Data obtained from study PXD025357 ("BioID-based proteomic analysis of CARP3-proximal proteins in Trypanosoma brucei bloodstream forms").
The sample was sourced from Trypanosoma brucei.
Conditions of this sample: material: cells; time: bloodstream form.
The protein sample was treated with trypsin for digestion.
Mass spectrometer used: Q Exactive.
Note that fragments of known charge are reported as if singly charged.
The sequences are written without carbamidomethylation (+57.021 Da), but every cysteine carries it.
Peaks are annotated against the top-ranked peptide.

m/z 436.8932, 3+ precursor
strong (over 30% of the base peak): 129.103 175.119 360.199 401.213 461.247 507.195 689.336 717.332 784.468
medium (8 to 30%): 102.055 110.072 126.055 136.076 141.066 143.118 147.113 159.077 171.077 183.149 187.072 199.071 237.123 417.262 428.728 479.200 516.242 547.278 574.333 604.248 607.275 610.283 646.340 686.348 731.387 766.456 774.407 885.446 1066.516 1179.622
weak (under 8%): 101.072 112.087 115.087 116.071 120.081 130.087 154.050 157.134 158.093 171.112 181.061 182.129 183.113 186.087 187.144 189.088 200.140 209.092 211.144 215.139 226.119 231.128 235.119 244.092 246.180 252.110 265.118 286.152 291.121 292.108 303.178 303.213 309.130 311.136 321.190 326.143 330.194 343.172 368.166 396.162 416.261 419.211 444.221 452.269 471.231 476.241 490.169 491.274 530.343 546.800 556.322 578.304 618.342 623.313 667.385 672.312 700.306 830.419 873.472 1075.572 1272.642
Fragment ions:
175.12,y1 +R
303.18,y2 +Q
360.20,y3 +G
461.25,y4 +T
231.13,y4++
574.33,y5 +L
784.47,y7 +PL
546.80,y10++ +GNH
1179.62,y11 +S
158.09,y1-NH3
286.15,y2-NH3
343.17,y3-NH3
444.22,y4-NH3
556.32,y5-H2O
766.46,y7-H2O
1075.57,y10-NH3
199.07,b2-H2O
507.20,b5-H2O
604.25,b6-H2O
717.33,b7-H2O
830.42,b8-H2O
102.06,a1
189.09,a2
141.07,int(TG-H2O)
159.08,int(TG)
183.15,int(PL-CO)
186.09,int(GQ)
187.14,int(LT-CO)
211.14,int(PL)
215.14,int(LT)
235.12,int(HP)
252.11,int(NH)
309.13,int(GNH)
396.16,int(SGNH)
101.07,Imm-Q
110.07,Imm-H
112.09,Imm-R-NH3
Suggested sequence: ESGNHPLLTGQR (prob. 99%)
Theoretical neutral mass: 1307.6582 Da | Mass error: -0.3 ppm | Matched intensity: 52% | Cleavages seen: 8 of 11 | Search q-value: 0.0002